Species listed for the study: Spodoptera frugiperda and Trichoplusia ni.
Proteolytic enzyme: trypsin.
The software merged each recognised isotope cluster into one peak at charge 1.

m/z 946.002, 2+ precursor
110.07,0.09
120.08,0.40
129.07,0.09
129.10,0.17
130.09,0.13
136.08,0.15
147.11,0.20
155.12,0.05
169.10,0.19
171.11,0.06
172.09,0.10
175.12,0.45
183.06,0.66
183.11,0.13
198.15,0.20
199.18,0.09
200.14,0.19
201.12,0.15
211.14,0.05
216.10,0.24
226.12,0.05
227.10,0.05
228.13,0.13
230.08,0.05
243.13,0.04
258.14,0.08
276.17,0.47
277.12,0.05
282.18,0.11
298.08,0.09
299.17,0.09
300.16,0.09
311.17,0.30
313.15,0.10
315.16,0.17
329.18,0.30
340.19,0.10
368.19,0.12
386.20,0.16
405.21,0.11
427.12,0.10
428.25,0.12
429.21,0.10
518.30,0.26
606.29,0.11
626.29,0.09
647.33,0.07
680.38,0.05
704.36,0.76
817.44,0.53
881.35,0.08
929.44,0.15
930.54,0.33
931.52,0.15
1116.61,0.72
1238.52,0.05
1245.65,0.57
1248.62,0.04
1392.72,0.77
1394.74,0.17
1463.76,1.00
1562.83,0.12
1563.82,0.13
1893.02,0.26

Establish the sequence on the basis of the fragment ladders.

Precursor m/z 946.002 at 2+ works out to 1889.989 Da neutral mass.

y ladder, starting at 19.018 for water plus a proton, read from the C-terminus:
y1 175.12: +156.10 = R
y2 276.17: +101.05 = T
y3 405.21: +129.04 = E
y4 518.30: +113.09 = L/I
y? 704.36: +186.06 = possibly W, or A + D, or E + G (order not shown)
y? 817.44: +113.08 = L/I
y? 1116.61: +299.17 = possibly L/I + W (order not shown)
y? 1245.65: +129.04 = E
y? 1392.72: +147.07 = F
y? 1463.76: +71.04 = A
y? 1562.83: +99.07 = V
Step from the final y ion to the whole peptide (MH+): 328.17 = residues not identified by this step

b series, reading in from the N-terminus, initial value a proton (1.007):
b2 201.12: +200.11 = possibly L/I + S, or T + V (order not shown)
b3 329.18: +128.06 = Q
b4 428.25: +99.07 = V

That gives <gap 200.11>QVAFE<gap 299.17>L<gap 186.06>LETR; these steps do not settle the rest. Mass does not tell L from I, so L stands for either.

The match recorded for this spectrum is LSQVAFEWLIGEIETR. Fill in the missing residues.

- LS: calculated 200.116, observed 200.11
- WL: calculated 299.163, observed 299.17
- GE: calculated 186.064, observed 186.06
Total: 1889.989 Da calculated, 1889.989 Da from the precursor.

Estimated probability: 0.99
Labelled peaks: 120.08 = imm. F, 171.11 = internal VA, 175.12 = y1, 183.11 = b2-H2O, 200.14 = internal QV-CO, 201.12 = b2, 216.10 = internal SQ, 228.13 = internal QV, 243.13 = internal EI, 276.17 = y2, 277.12 = internal FE, 299.17 = internal QVA, 300.16 = internal IGE, 311.17 = b3-H2O, 315.16 = internal SQV, 329.18 = b3, 386.20 = internal SQVA, 405.21 = y3, 428.25 = b4, 429.21 = internal EWL, 518.30 = y4, 704.36 = y6, 817.44 = y7, 1116.61 = y9, 1245.65 = y10, 1392.72 = y11, 1463.76 = y12, 1562.83 = y13